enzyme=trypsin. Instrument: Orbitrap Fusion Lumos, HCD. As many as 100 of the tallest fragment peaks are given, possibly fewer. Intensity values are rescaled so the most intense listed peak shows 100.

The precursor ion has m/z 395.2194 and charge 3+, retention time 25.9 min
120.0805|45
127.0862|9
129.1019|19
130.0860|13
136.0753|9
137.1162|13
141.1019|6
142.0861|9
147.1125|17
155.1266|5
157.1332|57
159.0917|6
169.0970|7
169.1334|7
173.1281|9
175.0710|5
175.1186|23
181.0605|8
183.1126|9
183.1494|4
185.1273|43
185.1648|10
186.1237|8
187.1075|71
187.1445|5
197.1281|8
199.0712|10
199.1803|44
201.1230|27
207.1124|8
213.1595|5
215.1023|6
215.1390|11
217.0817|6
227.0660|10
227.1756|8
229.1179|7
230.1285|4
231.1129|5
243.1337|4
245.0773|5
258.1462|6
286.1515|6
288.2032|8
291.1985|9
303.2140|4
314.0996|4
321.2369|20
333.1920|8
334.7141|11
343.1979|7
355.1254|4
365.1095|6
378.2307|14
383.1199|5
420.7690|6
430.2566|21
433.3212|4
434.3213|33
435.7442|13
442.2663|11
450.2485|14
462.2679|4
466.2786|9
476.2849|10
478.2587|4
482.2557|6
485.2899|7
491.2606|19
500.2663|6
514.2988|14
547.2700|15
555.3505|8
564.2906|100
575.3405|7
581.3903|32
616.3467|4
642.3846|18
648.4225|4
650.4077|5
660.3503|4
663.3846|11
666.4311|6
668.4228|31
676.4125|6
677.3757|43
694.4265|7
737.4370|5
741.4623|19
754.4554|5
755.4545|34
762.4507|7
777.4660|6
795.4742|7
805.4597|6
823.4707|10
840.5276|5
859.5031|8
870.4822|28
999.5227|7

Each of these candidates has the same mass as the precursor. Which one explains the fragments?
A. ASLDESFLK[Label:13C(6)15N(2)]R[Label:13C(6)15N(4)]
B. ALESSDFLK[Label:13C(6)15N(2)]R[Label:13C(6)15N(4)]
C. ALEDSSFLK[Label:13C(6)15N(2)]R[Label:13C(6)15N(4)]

Which one? C, ALEDSSFLK[Label:13C(6)15N(2)]R[Label:13C(6)15N(4)].

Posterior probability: 99%
Assigned peaks: 120.0805 is imm(F) | 157.1332 is a2 | 185.1273 is b2 | 291.1985 is y4 2+ | 321.2369 is y2 | 334.7141 is y5 2+ | 378.2307 is y6 2+ | 434.3213 is y3 | 435.7442 is y7 2+ | 491.2606 is b9-H2O 2+ | 500.2663 is b9 2+ | 581.3903 is y4 | 650.4077 is y5-H2O | 668.4228 is y5 | 737.4370 is y6-H2O | 755.4545 is y6 | 870.4822 is y7 | 999.5227 is b9